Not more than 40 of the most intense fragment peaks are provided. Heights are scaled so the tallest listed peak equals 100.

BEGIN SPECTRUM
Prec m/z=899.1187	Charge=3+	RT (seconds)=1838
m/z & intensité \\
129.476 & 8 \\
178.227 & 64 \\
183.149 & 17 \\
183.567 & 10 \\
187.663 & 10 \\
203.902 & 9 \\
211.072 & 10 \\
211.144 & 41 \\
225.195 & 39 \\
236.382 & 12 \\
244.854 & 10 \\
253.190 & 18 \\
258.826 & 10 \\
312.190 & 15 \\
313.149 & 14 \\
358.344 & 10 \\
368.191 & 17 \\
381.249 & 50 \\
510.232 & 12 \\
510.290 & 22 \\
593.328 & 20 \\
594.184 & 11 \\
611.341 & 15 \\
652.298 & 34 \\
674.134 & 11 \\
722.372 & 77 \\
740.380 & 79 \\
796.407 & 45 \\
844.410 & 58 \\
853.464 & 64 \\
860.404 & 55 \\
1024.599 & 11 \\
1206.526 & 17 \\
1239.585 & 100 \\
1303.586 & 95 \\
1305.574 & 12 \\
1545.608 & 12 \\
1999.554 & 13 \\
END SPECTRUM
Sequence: [Delta:H(2)C(2)]-LLQETELVEPLTPSGAM[Oxidation]PNQAQMR
Probability correct: 0.25
Alternatives: [Delta:H(2)C(2)]-LLQETELVEPLTPSGAMPNQAQM[Oxidation]R, 0.15
The site of the modification is ambiguous.
Observed mass: 2694.334 Da
Fragment annotation under the best match: 1239.585 (y12-CH4SO), 1303.586 (y12), 740.380 (b6), 722.372 (b6-H2O), 853.464 (b7), 844.410 (y7), 381.249 (b3), 211.144 (int PL), 225.195 (a2), 652.298 (y12²⁺), 510.290 (b4), 593.328 (b5-H2O), 253.190 (b2), 1206.526 (y11), 183.149 (int PL-CO), 312.190 (int PLT), 611.341 (b5), 313.149 (int PSGA)

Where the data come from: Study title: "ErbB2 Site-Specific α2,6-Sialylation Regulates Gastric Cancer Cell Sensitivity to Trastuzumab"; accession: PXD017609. The sample was obtained from Homo sapiens. The sample: material: ErbB2 immunoprecipitate, gel band. Peptides were generated by digestion with trypsin. Acquisition: HCD on Orbitrap Fusion.